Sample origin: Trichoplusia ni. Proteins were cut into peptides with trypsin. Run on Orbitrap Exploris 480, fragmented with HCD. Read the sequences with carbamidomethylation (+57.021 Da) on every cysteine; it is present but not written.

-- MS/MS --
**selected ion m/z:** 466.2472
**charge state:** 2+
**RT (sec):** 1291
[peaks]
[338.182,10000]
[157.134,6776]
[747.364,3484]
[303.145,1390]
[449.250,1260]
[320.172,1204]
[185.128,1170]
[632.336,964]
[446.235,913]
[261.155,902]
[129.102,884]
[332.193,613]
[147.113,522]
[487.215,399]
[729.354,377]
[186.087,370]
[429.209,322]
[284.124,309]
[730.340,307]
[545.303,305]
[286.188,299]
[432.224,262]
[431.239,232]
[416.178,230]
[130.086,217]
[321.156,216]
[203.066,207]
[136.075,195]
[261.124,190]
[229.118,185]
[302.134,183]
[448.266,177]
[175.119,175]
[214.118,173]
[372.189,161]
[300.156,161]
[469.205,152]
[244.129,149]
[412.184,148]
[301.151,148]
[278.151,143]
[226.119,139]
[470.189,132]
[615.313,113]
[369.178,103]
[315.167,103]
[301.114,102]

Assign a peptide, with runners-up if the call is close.
AIDSVNANK, probability 0.99

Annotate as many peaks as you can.
129.102 (y1-18), 130.086 (y1-17), 147.113 (y1), 157.134 (a2), 185.128 (b2), 186.087 (int NA), 203.066 (int DS), 214.118 (int VN), 229.118 (int ID), 244.129 (y2-17), 261.155 (y2), 284.124 (int DSV-18), 300.156 (b3), 301.151 (int SVN), 302.134 (int DSV), 315.167 (y3-17), 332.193 (y3), 369.178 (b4-18), 372.189 (int SVNA), 416.178 (int DSVN), 429.209 (y4-17), 446.235 (y4), 545.303 (y5), 615.313 (y6-17), 632.336 (y6), 729.354 (y7-18), 730.340 (y7-17), 747.364 (y7)

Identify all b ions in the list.
b2 and b3.

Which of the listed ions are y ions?
y1, y2, y3, y4, y5, y6 and y7.